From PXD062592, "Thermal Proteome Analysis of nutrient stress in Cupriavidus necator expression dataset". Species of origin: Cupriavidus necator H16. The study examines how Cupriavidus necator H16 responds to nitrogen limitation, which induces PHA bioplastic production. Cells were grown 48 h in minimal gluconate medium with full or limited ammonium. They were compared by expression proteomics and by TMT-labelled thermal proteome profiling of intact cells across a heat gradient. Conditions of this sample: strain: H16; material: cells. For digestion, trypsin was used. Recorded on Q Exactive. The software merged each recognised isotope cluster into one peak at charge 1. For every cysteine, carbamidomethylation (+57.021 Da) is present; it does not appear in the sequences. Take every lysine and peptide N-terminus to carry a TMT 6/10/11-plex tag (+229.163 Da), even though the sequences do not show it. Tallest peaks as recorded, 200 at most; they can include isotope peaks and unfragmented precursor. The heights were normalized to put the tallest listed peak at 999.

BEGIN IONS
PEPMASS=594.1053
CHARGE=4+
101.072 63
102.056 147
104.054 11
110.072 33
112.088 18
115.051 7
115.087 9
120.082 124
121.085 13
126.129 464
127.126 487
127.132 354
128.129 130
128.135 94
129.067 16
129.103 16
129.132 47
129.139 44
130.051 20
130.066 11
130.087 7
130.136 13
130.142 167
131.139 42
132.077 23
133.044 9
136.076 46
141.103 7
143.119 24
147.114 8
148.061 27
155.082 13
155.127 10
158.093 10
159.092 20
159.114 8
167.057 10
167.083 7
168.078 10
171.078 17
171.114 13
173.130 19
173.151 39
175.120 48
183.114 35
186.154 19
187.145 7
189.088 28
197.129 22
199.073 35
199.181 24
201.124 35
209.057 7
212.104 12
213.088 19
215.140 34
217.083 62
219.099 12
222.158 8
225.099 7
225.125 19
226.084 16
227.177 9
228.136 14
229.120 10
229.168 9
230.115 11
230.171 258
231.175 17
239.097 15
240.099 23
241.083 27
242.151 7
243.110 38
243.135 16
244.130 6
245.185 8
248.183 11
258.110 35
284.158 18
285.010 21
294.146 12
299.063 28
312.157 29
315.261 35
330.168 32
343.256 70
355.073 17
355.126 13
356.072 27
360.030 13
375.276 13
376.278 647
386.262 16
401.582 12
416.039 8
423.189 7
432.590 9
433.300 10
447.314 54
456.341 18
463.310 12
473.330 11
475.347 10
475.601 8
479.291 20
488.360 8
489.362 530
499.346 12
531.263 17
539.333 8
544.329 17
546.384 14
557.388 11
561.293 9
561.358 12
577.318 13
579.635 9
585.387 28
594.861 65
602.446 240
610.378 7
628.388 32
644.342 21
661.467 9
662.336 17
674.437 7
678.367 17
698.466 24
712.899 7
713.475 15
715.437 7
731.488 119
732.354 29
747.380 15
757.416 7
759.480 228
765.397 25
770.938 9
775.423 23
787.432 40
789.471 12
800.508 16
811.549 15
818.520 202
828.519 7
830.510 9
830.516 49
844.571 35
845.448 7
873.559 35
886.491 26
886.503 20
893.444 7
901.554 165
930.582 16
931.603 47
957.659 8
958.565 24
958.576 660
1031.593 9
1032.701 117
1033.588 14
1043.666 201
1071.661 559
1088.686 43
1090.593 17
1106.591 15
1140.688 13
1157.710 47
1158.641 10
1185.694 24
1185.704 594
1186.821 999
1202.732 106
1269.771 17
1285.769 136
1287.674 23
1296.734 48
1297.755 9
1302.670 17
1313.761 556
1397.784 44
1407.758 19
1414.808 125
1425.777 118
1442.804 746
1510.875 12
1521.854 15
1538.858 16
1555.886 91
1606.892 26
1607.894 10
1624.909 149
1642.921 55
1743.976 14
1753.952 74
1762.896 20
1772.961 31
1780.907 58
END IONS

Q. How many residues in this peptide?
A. Residue count: 16.

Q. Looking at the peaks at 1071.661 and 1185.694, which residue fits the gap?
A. The match is asparagine (N): gap 114.033, residue mass 114.043.

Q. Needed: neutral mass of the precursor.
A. In daltons, 2372.392, from (m/z − 1.00728) × 4.

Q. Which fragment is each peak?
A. y1 +K (376.278), y2 +L (489.362), y2 2+ (245.185), y3 +L (602.446), y4 +E (731.488), y5 +S (818.520), y6 +L (931.603), b3 +GKD (759.480), b4 +A (830.516), b5 +A (901.554), b6 +G (958.576), b7 +L (1071.661), b8 +N (1185.694), b9 +Q (1313.761), b10 +E (1442.804), b11 +L (1555.886), b12 +S (1642.921), b13 2+ +E (886.491), y4-H2O (713.475), y5-H2O (800.508), b9-NH3 (1296.734), b10-NH3 (1425.777), b10-H2O 2+ (712.899), b11-NH3 (1538.858), b12-H2O (1624.909), b13-H2O (1753.952), a5 (873.559), a6 (930.582), a7 (1043.666), a8 (1157.710), a9 (1285.769), a10 (1414.808), int. AG (129.067), int. GL-CO (143.119), int. GL (171.114), int. LS-CO (173.130), int. LS-H2O (183.114), int. SE-CO (189.088), int. SE-H2O (199.073), int. LL-CO (199.181), int. LS (201.124), int. EL-CO (215.140), int. SE (217.083), int. EL-H2O (225.125), int. LL (227.177), int. LN (228.136), int. QE-CO (230.115), int. QE-H2O (240.099), int. AGL (242.151), int. NQ (243.110), int. EL (243.135), int. QE (258.110), int. ELS-H2O (312.157), int. ELS (330.168), int. KDA (544.329), imm Q (101.072), imm E (102.056), cleaved tag (230.171), tag reporter (126.129), tag reporter (127.126), tag reporter (127.132), tag reporter (128.129), tag reporter (128.135), tag reporter (129.132), tag reporter (129.139), tag reporter (130.136), tag reporter (130.142), tag reporter (131.139), cleaved tag 13C (231.175)

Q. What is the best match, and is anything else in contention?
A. GKDAAGLNQELSELLK
Conf.: firm

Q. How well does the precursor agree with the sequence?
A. The computed m/z is 594.1044; the error is therefore +1.6 ppm.

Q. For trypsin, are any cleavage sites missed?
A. 1: after K2.

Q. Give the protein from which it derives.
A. Large ribosomal subunit protein uL29 (rpmC, Q0K627), residues 8 to 23.

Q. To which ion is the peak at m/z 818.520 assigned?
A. The ion at m/z 818.520 is y5, corresponding to the last 5 residues (SELLK), charge 1+.